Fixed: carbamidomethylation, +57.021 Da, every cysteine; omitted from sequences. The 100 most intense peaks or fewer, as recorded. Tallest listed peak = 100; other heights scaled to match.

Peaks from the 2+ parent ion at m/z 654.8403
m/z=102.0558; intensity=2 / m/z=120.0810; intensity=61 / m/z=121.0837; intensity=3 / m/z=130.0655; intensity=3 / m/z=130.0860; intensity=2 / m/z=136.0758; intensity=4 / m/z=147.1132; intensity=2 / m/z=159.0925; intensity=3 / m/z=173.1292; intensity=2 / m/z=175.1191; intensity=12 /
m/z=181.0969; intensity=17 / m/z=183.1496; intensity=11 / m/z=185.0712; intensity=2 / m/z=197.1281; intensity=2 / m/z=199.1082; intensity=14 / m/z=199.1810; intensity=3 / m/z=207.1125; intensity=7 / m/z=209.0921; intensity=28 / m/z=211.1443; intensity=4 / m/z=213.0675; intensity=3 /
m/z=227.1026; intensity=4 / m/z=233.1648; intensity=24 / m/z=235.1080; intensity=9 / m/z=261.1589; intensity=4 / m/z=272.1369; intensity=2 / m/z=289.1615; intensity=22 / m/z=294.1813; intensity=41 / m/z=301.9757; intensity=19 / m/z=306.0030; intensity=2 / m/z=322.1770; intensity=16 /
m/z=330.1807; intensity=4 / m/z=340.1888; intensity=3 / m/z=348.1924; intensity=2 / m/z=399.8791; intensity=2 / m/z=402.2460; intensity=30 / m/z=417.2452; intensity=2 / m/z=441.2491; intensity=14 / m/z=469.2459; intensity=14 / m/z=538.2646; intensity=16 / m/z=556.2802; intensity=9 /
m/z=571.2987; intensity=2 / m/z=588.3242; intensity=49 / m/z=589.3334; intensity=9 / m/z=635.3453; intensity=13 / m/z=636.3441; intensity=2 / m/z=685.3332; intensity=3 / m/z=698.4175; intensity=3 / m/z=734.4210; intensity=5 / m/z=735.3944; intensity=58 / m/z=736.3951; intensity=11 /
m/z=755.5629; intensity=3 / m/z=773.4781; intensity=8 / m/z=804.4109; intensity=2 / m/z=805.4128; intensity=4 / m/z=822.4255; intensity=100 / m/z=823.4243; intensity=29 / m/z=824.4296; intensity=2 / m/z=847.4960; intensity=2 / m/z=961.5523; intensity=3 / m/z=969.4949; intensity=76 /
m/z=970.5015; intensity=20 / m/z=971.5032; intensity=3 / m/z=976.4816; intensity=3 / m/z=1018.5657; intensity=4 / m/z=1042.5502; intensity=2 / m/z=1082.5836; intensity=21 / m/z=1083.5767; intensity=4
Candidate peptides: {"EPIFSFWLNR": 0.99}
PTMs: none; Elemental formula: C64H89N15O15; Calculated mass: 1307.6663 Da; Precursor error: -0.2 ppm; Cleavages seen: 8 of 9; Measured neutral mass: 1307.666 Da; Order taken from the database: E1-P2
Annotated peaks:
175.1191 → y(1)
289.1615 → y(2)
402.2460 → y(3)
588.3242 → y(4)
735.3944 → y(5)
822.4255 → y(6)
969.4949 → y(7)
1082.5836 → y(8)
227.1026 → b(2)
340.1888 → b(3)
272.1369 → y(2)-NH3
571.2987 → y(4)-NH3
804.4109 → y(6)-H2O
209.0921 → b(2)-H2O
322.1770 → b(3)-H2O
469.2459 → b(4)-H2O
556.2802 → b(5)-H2O
102.0558 → a(1)
199.1082 → a(2)
183.1496 → int. PI-CO
207.1125 → int. FS-CO
211.1443 → int. PI
233.1648 → int. IF-CO
235.1080 → int. FS
261.1589 → int. IF
330.1807 → int. IFS-H2O
348.1924 → int. IFS
120.0810 → F immonium
159.0925 → W immonium
121.0837 → F immonium iso1
736.3951 → y(5) iso1
823.4243 → y(6) iso1
824.4296 → y(6) iso2
970.5015 → y(7) iso1
971.5032 → y(7) iso2

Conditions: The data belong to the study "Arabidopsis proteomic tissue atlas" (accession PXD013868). Organism of origin: Arabidopsis thaliana. Atlas of the proteome and phosphoproteome of 30 tissues of Arabidopsis thaliana Col-0, with protein complex profiling by size-exclusion chromatography in leaf, flower and root, and a seed protein chase experiment with cycloheximide or MG132 over 8 to 24 h. Each sample was deeply fractionated offline, so runs are fractions of samples. Sample conditions: strain: Columbia-0; genotype: wild type. Proteolysis was carried out with trypsin. Fragmentation was carried out by HCD, with Q Exactive HF as the instrument.